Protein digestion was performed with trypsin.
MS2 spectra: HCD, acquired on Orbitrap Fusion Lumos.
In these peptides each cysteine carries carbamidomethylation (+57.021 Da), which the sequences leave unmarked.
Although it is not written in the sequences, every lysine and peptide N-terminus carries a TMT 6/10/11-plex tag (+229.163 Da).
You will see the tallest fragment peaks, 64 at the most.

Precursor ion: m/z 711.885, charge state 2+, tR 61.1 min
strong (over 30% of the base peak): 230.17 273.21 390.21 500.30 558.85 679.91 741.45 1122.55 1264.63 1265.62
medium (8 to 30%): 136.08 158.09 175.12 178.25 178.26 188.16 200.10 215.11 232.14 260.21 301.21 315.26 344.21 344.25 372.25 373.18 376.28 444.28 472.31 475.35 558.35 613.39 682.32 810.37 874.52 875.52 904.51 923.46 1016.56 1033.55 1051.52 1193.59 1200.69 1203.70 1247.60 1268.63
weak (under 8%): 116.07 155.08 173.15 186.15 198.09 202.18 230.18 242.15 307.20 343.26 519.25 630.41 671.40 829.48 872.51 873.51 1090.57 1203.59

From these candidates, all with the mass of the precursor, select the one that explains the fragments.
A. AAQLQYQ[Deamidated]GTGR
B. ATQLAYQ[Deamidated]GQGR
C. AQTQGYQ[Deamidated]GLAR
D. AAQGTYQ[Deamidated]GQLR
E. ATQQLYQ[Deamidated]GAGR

Option A. Matched fragment ions of the b and y series: 17 for A, 4 for B, 3 for C, 7 for D and 4 for E.

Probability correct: 0.99
Annotated peaks:
  136.08 immonium Y
  158.09 y1-NH3
  175.12 y1
  215.11 y2-NH3
  230.17 whole tag
  232.14 y2
  273.21 a1
  301.21 b1
  344.25 a2
  372.25 b2
  373.18 y4-NH3
  390.21 y4
  472.31 a3
  500.30 b3
  519.25 y5
  613.39 b4
  682.32 y6
  741.45 b5
  810.37 y7
  904.51 b6
  923.46 y8
  1033.55 b7
  1051.52 y9
  1090.57 b8
  1122.55 y10